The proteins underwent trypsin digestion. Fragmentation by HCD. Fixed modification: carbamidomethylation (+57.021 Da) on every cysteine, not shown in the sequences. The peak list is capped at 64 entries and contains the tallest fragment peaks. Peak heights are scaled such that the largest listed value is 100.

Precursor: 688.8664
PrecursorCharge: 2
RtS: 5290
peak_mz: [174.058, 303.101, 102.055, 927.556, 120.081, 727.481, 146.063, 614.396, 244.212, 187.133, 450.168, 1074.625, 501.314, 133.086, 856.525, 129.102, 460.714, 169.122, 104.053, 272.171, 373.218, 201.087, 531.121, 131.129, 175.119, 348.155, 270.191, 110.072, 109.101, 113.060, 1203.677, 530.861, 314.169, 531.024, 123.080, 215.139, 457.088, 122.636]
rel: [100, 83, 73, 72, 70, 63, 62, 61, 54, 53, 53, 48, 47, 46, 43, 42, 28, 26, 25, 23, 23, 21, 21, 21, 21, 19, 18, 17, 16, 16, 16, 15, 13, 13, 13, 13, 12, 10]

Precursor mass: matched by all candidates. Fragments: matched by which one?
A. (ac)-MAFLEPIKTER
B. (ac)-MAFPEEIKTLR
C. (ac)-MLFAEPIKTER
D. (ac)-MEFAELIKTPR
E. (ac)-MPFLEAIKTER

D = (ac)-MEFAELIKTPR. In terms of matched b and y ions, the counts are 3 for A, 3 for B, 3 for C, 13 for D and 3 for E.

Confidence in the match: 99%
Fragment ions:
| m/z | ion |
|---|---|
| 102.06 | E immonium |
| 104.05 | M immonium |
| 120.08 | F immonium |
| 146.06 | a1 |
| 174.06 | b1 |
| 175.12 | y1 |
| 201.09 | AE internal |
| 272.17 | y2 |
| 303.10 | b2 |
| 314.17 | AEL internal |
| 348.16 | EFA internal |
| 373.22 | y3 |
| 450.17 | b3 |
| 501.31 | y4 |
| 614.40 | y5 |
| 727.48 | y6 |
| 856.53 | y7 |
| 927.56 | y8 |
| 1074.63 | y9 |
| 1203.68 | y10 |